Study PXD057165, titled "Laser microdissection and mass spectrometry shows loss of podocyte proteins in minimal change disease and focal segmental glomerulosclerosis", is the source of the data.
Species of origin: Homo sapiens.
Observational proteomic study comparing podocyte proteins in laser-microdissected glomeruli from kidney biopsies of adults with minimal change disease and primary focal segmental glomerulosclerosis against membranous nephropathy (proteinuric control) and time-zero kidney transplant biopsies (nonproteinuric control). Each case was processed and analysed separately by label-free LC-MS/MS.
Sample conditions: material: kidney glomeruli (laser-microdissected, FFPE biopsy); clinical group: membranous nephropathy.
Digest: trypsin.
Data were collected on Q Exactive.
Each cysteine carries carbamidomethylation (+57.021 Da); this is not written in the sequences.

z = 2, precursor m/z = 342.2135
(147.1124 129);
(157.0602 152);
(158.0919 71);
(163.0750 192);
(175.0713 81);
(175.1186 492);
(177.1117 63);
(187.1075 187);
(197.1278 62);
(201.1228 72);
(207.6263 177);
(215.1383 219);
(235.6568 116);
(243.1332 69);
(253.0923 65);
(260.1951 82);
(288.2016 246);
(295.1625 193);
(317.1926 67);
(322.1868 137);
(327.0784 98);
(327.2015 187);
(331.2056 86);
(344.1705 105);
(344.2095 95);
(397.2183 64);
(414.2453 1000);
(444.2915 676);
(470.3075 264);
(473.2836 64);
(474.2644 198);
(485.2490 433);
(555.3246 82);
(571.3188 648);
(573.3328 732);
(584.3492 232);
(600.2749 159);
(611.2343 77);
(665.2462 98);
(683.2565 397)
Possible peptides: {"VGIPAAR": "fairly confident, 95%"}
Modifications: none; Molecular formula: C30H54N10O8; Mass error: -0.2 ppm; Cleavages seen: 4 of 6; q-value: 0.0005; Species: Homo sapiens
Assignments: 158.0919 y1-NH3, 175.1186 y1, 207.6263 y4++, 317.1926 y3, 397.2183 y4-NH3, 414.2453 y4, 584.3492 y6